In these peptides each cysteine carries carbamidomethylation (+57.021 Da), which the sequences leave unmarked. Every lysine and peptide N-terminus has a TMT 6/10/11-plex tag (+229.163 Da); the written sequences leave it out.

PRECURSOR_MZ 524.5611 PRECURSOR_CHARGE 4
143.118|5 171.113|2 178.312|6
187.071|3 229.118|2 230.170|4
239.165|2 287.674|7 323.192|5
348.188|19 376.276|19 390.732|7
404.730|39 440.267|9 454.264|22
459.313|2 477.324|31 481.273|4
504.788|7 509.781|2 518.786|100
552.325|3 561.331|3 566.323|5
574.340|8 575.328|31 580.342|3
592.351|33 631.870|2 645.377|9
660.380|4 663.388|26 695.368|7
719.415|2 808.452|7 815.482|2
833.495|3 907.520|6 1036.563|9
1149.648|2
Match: NHVDLVELLGIADTK
Match confidence: very strong
Modifications: only the fixed ones | Theoretical neutral mass: 2094.2090 Da | Precursor error: +3.0 ppm | Matched intensity: 92% | Cleavages seen: 13 of 14 | Neutral mass: 2094.215 Da | Order taken from the database: N1-H2
Peak annotations:
ion	m/z
internal LG-28	143.118
internal LG	171.113
internal AD	187.071
internal DL	229.118
cleaved tag	230.170
y2^2	239.165
y3-18^2	287.674
y4-18^2	323.192
b4^2	348.188
y1	376.276
b5^2	404.730
b6^2	454.264
y2-18	459.313
y2	477.324
b2	481.273
b7-18^2	509.781
b7^2	518.786
b8-18^2	566.323
y3-18	574.340
b8^2	575.328
b3	580.342
y3	592.351
b9^2	631.870
y4-18	645.377
b10^2	660.380
y4	663.388
b4	695.368
b5	808.452
y6-18	815.482
y6	833.495
b6	907.520
b7	1036.563
b8	1149.648

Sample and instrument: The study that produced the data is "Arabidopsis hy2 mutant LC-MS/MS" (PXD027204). Taxonomy: Arabidopsis thaliana. The sample: strain: Col-4; material: seedlings; genotype: wild type; medium: half-strength Murashige and Skoog, 1% sucrose, agar; fraction: 5. Proteins were digested with trypsin. For these measurements the instrument was Orbitrap Fusion Lumos and fragmentation was done by HCD.